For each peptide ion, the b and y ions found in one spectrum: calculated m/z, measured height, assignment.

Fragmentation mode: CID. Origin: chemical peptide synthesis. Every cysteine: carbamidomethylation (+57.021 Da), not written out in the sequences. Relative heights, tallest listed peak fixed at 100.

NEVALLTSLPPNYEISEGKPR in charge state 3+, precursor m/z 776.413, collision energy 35
[244.09, 1%] b2
[337.19, 1%] y6^2
[343.16, 3%] b3
[393.73, 1%] y7^2
[400.27, 1%] y3
[414.20, 2%] b4
[457.29, 1%] y4
[458.25, 1%] y8^2
[527.28, 4%] b5
[586.33, 1%] y5
[640.37, 7%] b6
[645.33, 1%] y11^2
[673.36, 1%] y6
[693.85, 100%] y12^2
[741.41, 7%] b7
[786.45, 1%] y7
[793.91, 26%] y14^2
[828.45, 4%] b8
[844.44, 36%] y15^2
[900.98, 18%] y16^2
[915.49, 1%] y8
[941.53, 10%] b9
[993.04, 13%] y18^2
[1028.53, 1%] b19^2
[1038.58, 1%] b10
[1078.55, 1%] y9
[1249.68, 1%] b12
[1386.70, 1%] y12

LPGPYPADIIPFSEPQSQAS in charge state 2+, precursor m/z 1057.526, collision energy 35
[305.15, 1%] y3
[392.18, 1%] y4
[520.24, 1%] y5
[528.28, 4%] b5
[617.29, 15%] y6
[625.33, 1%] b6
[696.37, 1%] b7
[746.33, 3%] y7
[811.40, 1%] b8
[833.36, 4%] y8
[924.48, 9%] b9
[980.43, 1%] y9
[1037.57, 100%] b10
[1077.48, 89%] y10
[1134.62, 1%] b11
[1190.57, 9%] y11
[1281.69, 7%] b12
[1303.65, 1%] y12
[1368.72, 5%] b13
[1418.68, 2%] y13
[1489.72, 1%] y14
[1497.76, 23%] b14
[1586.77, 8%] y15
[1594.82, 1%] b15
[1722.87, 1%] b16
[1749.83, 1%] y16
[1809.91, 1%] b17
[1846.89, 1%] y17
[1937.96, 1%] b18

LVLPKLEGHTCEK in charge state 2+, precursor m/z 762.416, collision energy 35
[213.16, 1%] b2
[276.16, 1%] y2
[326.24, 3%] b3
[366.16, 1%] y6^2
[397.26, 1%] b7^2
[423.30, 1%] b4
[430.68, 1%] y7^2
[436.19, 5%] y3
[487.22, 2%] y8^2
[494.30, 1%] b9^2
[537.23, 8%] y4
[544.83, 2%] b10^2
[551.27, 10%] y9^2
[551.39, 10%] b5
[599.80, 100%] y10^2
[624.84, 1%] b11^2
[656.34, 31%] y11^2
[664.48, 7%] b6
[674.29, 6%] y5
[689.36, 13%] b12^2
[705.87, 6%] y12^2
[731.31, 35%] y6
[793.52, 6%] b7
[850.54, 2%] b8
[860.36, 12%] y7
[973.44, 16%] y8
[987.60, 4%] b9
[1088.65, 3%] b10
[1101.54, 4%] y9
[1198.59, 37%] y10
[1248.68, 2%] b11
[1311.67, 4%] y11
[1377.72, 1%] b12
[1410.74, 1%] y12

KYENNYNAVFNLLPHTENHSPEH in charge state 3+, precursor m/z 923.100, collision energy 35
[268.13, 1%] b4^2
[285.12, 1%] y2
[292.17, 1%] b2
[325.15, 1%] b5^2
[382.17, 9%] y3
[406.68, 1%] b6^2
[421.21, 1%] b3
[425.18, 1%] y7^2
[463.70, 1%] b7^2
[469.20, 5%] y4
[499.22, 3%] b8^2
[535.25, 4%] b4
[544.23, 5%] y9^2
[548.76, 3%] b9^2
[592.76, 30%] y10^2
[606.26, 3%] y5
[622.29, 5%] b10^2
[649.29, 5%] b5
[649.30, 5%] y11^2
[679.31, 6%] b11^2
[705.84, 1%] y12^2
[720.31, 5%] y6
[735.85, 24%] b12^2
[762.86, 2%] y13^2
[792.40, 4%] b13^2
[812.36, 23%] b6
[836.40, 8%] y14^2
[840.92, 1%] b14^2
[849.35, 4%] y7
[885.93, 3%] y15^2
[909.45, 4%] b15^2
[926.40, 1%] b7
[950.40, 9%] y8
[959.98, 3%] b16^2
[978.47, 6%] y17^2
[997.44, 8%] b8
[1024.50, 4%] b17^2
[1060.00, 6%] y18^2
[1081.52, 4%] b18^2
[1087.46, 6%] y9
[1096.51, 18%] b9
[1117.02, 2%] y19^2
[1150.05, 9%] b19^2
[1184.51, 100%] y10
[1193.56, 31%] b20^2
[1238.57, 8%] y21^2
[1242.09, 1%] b21^2
[1243.57, 6%] b10
[1297.59, 13%] y11
[1306.61, 24%] b22^2
[1320.10, 19%] y22^2
[1357.62, 5%] b11
[1410.68, 1%] y12
[1470.70, 6%] b12
[1524.72, 1%] y13
[1583.79, 21%] b13
[1671.79, 2%] y14
[1680.84, 1%] b14
[1770.86, 1%] y15
[1817.90, 1%] b15
[1841.89, 1%] y16
[1955.94, 1%] y17

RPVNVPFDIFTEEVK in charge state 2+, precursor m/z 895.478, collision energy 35
[254.16, 1%] b2
[353.23, 3%] b3
[375.22, 5%] y3
[433.24, 1%] y7^2
[463.25, 4%] b8^2
[467.27, 6%] b4
[504.27, 6%] y4
[519.79, 14%] b9^2
[564.28, 2%] y9^2
[566.34, 37%] b5
[605.31, 18%] y5
[612.81, 1%] y10^2
[643.85, 13%] b11^2
[662.35, 3%] y11^2
[663.39, 3%] b6
[708.37, 7%] b12^2
[719.37, 5%] y12^2
[752.38, 16%] y6
[772.89, 37%] b13^2
[810.46, 23%] b7
[817.43, 4%] y14^2
[822.43, 22%] b14^2
[865.47, 91%] y7
[925.49, 100%] b8
[980.49, 13%] y8
[1038.57, 40%] b9
[1127.56, 2%] y9
[1185.64, 31%] b10
[1224.61, 19%] y10
[1286.69, 13%] b11
[1323.68, 2%] y11
[1415.73, 17%] b12
[1437.73, 3%] y12
[1536.79, 2%] y13
[1544.77, 44%] b13
[1633.85, 4%] y14
[1643.84, 17%] b14

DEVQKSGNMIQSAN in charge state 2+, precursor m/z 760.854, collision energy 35
[245.08, 14%] b2
[291.13, 19%] y3
[344.15, 25%] b3
[419.19, 41%] y4
[429.70, 1%] b8^2
[472.20, 26%] b4
[495.22, 1%] b9^2
[525.26, 1%] y10^2
[532.27, 35%] y5
[551.76, 3%] b10^2
[589.29, 29%] y11^2
[600.30, 20%] b5
[615.79, 12%] b11^2
[638.82, 56%] y12^2
[659.31, 20%] b12^2
[663.31, 19%] y6
[687.33, 35%] b6
[694.83, 83%] b13^2
[703.34, 4%] y13^2
[744.35, 14%] b7
[777.36, 9%] y7
[834.38, 21%] y8
[858.40, 32%] b8
[921.41, 58%] y9
[989.44, 48%] b9
[1049.50, 51%] y10
[1102.52, 100%] b10
[1177.56, 16%] y11
[1230.58, 71%] b11
[1276.63, 1%] y12
[1317.61, 12%] b12
[1388.65, 6%] b13

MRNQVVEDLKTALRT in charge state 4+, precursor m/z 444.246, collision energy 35
[195.13, 1%] y3^2
[230.48, 1%] y6^3
[265.63, 5%] b4^2
[268.18, 1%] y7^3
[276.17, 1%] y2
[281.17, 1%] y5^2
[288.15, 2%] b2
[306.52, 13%] y8^3
[315.16, 23%] b5^2
[345.22, 2%] y6^2
[349.53, 1%] y9^3
[364.70, 9%] b6^2
[382.56, 15%] y10^3
[389.25, 2%] y3
[401.76, 34%] y7^2
[402.19, 34%] b3
[405.22, 1%] b10^3
[415.58, 7%] y11^3
[429.22, 5%] b7^2
[458.26, 1%] y12^3
[459.27, 6%] y8^2
[460.29, 2%] y4
[462.58, 1%] b12^3
[486.73, 9%] b8^2
[496.28, 3%] y13^3
[500.27, 1%] b13^3
[523.80, 30%] y9^2
[530.25, 14%] b4
[543.27, 5%] b9^2
[548.31, 13%] y14^3
[561.34, 4%] y5
[573.33, 100%] y10^2
[622.86, 13%] y11^2
[629.32, 8%] b5
[689.43, 1%] y6
[693.36, 1%] b12^2
[728.39, 2%] b6
[743.91, 1%] y13^2
[802.51, 1%] y7
[857.43, 1%] b7
[917.54, 1%] y8
[972.46, 1%] b8
[1085.54, 1%] b9

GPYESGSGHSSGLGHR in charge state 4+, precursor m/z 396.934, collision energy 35
[155.08, 17%] b2
[156.59, 3%] y2^2
[175.12, 3%] y1
[180.44, 1%] y5^3
[185.10, 5%] y3^2
[209.45, 1%] y6^3
[238.46, 1%] y7^3
[241.65, 2%] y4^2
[270.16, 2%] y5^2
[284.15, 3%] y8^3
[303.15, 3%] y9^3
[312.18, 4%] y2
[313.67, 2%] y6^2
[318.14, 10%] b3
[332.17, 5%] y10^3
[351.17, 20%] y11^3
[357.19, 7%] y7^2
[369.20, 21%] y3
[380.18, 55%] y12^3
[423.20, 5%] y13^3
[425.72, 4%] y8^2
[436.68, 3%] b9^2
[447.19, 10%] b4
[454.23, 7%] y9^2
[480.20, 1%] b10^2
[482.28, 1%] y4
[497.74, 7%] y10^2
[509.90, 1%] y15^3
[523.71, 1%] b11^2
[526.26, 14%] y11^2
[534.22, 3%] b5
[539.30, 2%] y5
[552.22, 12%] b12^2
[569.77, 100%] y12^2
[591.24, 1%] b6
[608.77, 2%] b13^2
[626.34, 2%] y6
[634.29, 9%] y13^2
[637.28, 1%] b14^2
[678.27, 1%] b7
[705.81, 1%] b15^2
[713.37, 2%] y7
[715.82, 1%] y14^2
[735.29, 1%] b8
[850.43, 1%] y8
[872.35, 1%] b9
[994.48, 1%] y10
[1046.42, 1%] b11
[1103.44, 1%] b12

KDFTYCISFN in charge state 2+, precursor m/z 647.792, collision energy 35
[244.13, 3%] b2
[280.13, 16%] y2
[328.16, 1%] b5^2
[367.16, 29%] y3
[391.20, 7%] b3
[408.17, 1%] b6^2
[480.25, 14%] y4
[492.25, 16%] b4
[508.23, 16%] b8^2
[581.77, 8%] b9^2
[640.28, 32%] y5
[655.31, 18%] b5
[803.34, 14%] y6
[815.34, 24%] b6
[904.39, 8%] y7
[928.42, 100%] b7
[1015.46, 39%] b8
[1051.46, 1%] y8
[1162.52, 52%] b9
[1166.48, 1%] y9